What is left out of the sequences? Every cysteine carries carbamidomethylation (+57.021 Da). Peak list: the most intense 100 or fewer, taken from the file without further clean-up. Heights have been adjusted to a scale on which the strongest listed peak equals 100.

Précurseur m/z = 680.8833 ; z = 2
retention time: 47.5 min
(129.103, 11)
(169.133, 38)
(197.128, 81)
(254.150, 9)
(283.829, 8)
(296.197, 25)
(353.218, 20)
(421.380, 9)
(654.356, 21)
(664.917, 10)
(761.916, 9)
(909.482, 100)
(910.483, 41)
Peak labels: y6 at 654.356, y9 +PGT at 909.482, b3 +GVP at 254.150, b4 +V at 353.218, a2 at 129.103, internal VP-CO at 169.133, internal VP at 197.128, internal VPV at 296.197, y9 isotope at 910.483
Possible identities:
#1 GVPVVPGTPGPVER - 90%
Elemental formula: C61H101N17O18; Precursor mass error: +0.7 ppm; Matched intensity: 91%; Residues whose order the peaks leave open: G1-P3, P6-T8, P9-R14

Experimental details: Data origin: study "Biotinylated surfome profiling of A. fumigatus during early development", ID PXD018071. Sampled organism(s): Aspergillus fumigatus CEA10. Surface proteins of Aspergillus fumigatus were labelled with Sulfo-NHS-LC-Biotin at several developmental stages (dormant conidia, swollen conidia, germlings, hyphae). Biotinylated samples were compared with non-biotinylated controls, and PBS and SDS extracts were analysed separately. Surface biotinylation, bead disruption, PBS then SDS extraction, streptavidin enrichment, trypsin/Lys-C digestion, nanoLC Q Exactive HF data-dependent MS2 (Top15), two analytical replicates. The sample: strain: CEA10; extract: SDS buffer extract. Proteins were digested with trypsin. Mass spectrometer used: Q Exactive HF.